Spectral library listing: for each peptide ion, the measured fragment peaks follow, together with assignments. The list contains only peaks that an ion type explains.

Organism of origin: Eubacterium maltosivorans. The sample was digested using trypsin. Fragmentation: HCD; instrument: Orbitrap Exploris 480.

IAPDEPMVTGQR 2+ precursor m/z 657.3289
[
157.133 ... 0.126 a2
213.087 ... 0.374 int PD
342.130 ... 0.413 int PDE
461.243 ... 0.140 y4
565.267 ... 0.570 y10^2+
600.782 ... 0.133 y11^2+
788.409 ... 1.000 y7
917.441 ... 0.222 y8
1032.480 ... 0.218 y9
1129.541 ... 0.272 y10
]
Confidence in the match: 99%

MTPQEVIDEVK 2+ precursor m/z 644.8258
[
129.102 ... 0.067 y1-H2O
147.113 ... 0.086 y1
205.100 ... 0.159 a2
226.119 ... 0.187 int PQ
233.096 ... 0.123 b2
246.181 ... 0.098 y2
355.159 ... 0.083 int PQE
520.269 ... 0.179 y9-NH3^2+
528.782 ... 1.000 y9^2+
579.306 ... 0.089 y10^2+
603.336 ... 0.070 y5
702.407 ... 0.136 y6
831.453 ... 0.329 y7
959.504 ... 0.132 y8
1056.559 ... 0.406 y9
]
Confidence in the match: 99%

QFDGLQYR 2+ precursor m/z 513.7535
[
101.071 ... 0.121 a1
120.080 ... 0.140 immonium F
158.093 ... 0.033 y1-NH3
175.118 ... 0.141 y1
248.138 ... 0.159 a2
258.122 ... 0.065 b2-H2O
259.108 ... 0.228 b2-NH3
290.168 ... 0.038 y4^2+
321.157 ... 0.055 y2-NH3
338.183 ... 0.280 y2
373.149 ... 0.059 b3-H2O
374.134 ... 0.113 b3-NH3
430.175 ... 0.039 b4-H2O
431.152 ... 0.154 b4-NH3
449.215 ... 0.133 y3-NH3
466.240 ... 0.467 y3
504.748 ... 1.000 precursor-H2O^2+
579.325 ... 0.129 y4
636.344 ... 0.693 y5
671.318 ... 0.037 b6-H2O
733.358 ... 0.072 y6-H2O
751.372 ... 0.810 y6
898.446 ... 0.145 y7
]
Confidence in the match: 99%